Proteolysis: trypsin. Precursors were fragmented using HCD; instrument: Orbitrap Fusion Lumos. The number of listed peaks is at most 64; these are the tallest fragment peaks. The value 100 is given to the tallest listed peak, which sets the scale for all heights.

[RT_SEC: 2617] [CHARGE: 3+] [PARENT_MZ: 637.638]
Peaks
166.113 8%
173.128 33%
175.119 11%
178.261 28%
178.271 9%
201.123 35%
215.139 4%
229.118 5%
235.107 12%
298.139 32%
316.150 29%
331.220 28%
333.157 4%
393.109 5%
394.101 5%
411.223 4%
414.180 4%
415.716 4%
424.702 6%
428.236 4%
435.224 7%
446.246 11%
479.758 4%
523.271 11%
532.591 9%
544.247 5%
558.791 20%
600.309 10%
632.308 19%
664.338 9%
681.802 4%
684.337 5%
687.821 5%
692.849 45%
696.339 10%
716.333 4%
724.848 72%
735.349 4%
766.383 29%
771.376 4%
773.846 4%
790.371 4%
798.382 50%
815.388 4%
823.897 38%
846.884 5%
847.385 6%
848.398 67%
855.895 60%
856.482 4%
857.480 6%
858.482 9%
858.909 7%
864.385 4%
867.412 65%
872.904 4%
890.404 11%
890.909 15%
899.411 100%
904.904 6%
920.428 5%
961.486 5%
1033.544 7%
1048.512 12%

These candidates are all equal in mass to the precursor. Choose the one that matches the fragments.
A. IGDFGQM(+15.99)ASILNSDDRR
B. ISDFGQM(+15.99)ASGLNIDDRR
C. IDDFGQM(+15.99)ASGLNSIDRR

Answer: B
The b and y ion matches total 5 for A, 15 for B and 6 for C.

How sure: high
Ion assignments: {"y1": 175.119, "y2": 331.220, "y2(2+)": 166.113, "y3": 446.246, "y8(2+)": 479.758, "y9(2+)": 523.271, "y10(2+)": 558.791, "y11(2+)": 632.308, "y12(2+)": 696.339, "y13(2+)": 724.848, "y14(2+)": 798.382, "y14(3+)": 532.591, "y15(2+)": 855.895, "y16(2+)": 899.411, "b2": 201.123, "b3": 316.150, "y3-18": 428.236, "y4-17": 544.247, "y6-17": 771.376, "y11-64(2+)": 600.309, "y12-64(2+)": 664.338, "y12-17(2+)": 687.821, "y13-64(2+)": 692.849, "y13-17(2+)": 716.333, "y14-64(2+)": 766.383, "y15-64(2+)": 823.897, "y15-18(2+)": 846.884, "y15-17(2+)": 847.385, "y16-64(2+)": 867.412, "y16-18(2+)": 890.404, "b3-18": 298.139, "a2": 173.128, "int(ID)": 229.118, "int(FGQ)": 333.157, "y16-18(2+)+i": 890.909}